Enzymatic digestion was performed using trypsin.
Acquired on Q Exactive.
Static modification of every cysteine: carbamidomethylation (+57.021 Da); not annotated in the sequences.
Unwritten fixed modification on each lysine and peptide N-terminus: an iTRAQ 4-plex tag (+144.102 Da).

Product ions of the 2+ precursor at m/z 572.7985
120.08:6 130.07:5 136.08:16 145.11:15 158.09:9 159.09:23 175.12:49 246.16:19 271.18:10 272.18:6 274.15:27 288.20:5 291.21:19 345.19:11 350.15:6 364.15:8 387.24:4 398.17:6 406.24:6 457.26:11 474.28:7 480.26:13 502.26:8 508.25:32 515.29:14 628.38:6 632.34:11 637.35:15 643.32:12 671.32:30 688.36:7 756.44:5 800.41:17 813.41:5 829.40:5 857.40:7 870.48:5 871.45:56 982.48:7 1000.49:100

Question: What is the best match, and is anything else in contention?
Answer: EAYYWLR [0.99]

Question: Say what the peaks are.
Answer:
Y immonium: 136.08
whole tag: 145.11
y1-NH3: 158.09
W immonium: 159.09
y1: 175.12
a1: 246.16
y2-NH3: 271.18
b1: 274.15
y2: 288.20
b2: 345.19
YW internal: 350.15
AYY internal: 398.17
y3-NH3: 457.26
y3: 474.28
a3: 480.26
b3: 508.25
y4: 637.35
a4: 643.32
b4: 671.32
y5: 800.41
a5: 829.40
b5: 857.40
y6: 871.45

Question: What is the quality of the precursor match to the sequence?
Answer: Since the calculated m/z is 572.7990, the error works out to -0.9 ppm.

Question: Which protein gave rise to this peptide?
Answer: Dolichyl-diphosphooligosaccharide--protein glycosyltransferase subunit STT3A (Stt3a, P46978), residues 507 to 513.

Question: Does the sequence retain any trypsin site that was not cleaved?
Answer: None were missed.